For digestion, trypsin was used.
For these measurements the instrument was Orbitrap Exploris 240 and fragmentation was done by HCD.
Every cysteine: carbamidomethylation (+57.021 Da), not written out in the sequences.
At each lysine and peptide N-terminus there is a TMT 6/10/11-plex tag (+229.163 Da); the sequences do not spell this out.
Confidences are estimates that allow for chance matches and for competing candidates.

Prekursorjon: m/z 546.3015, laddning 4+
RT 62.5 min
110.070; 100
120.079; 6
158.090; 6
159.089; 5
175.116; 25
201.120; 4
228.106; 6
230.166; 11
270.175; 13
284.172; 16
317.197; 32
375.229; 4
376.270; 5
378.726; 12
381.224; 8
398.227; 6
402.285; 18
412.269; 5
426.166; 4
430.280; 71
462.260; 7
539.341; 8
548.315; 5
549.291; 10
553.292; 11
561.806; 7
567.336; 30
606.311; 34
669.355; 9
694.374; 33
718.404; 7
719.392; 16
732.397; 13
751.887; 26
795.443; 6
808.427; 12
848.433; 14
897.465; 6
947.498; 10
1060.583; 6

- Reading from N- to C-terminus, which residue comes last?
  R, that is, arginine.

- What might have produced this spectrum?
  SLHLDGNRLVELGSSSLR, probability 99%

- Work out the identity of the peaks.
  110.07 Imm-H | 158.09 y1-NH3 | 175.12 y1 | 201.12 int(SL) | 230.17 intact tag | 284.17 b3++ | 317.20 b1 | 375.23 y3 | 398.23 b5++ | 402.29 a2 | 412.27 b2-H2O | 430.28 b2 | 462.26 y4 | 539.34 a3 | 549.29 y5 | 553.29 b8-NH3++ | 561.81 b8++ | 567.34 b3 | 606.31 y6 | 694.37 y13++ | 719.39 y7 | 732.40 b11++ | 751.89 y14++ | 795.44 b5 | 808.43 y15++ | 848.43 y8 | 947.50 y9 | 1060.58 y10

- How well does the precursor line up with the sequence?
  Calculation gives m/z 546.3090, hence an error of -13.7 ppm.

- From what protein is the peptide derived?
  Leucine-rich repeat and fibronectin type-III domain-containing protein 4 (Lrfn4, Q80XU8), residues 100 to 117.

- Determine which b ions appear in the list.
  b1, b2, b3, b5, b8 and b11.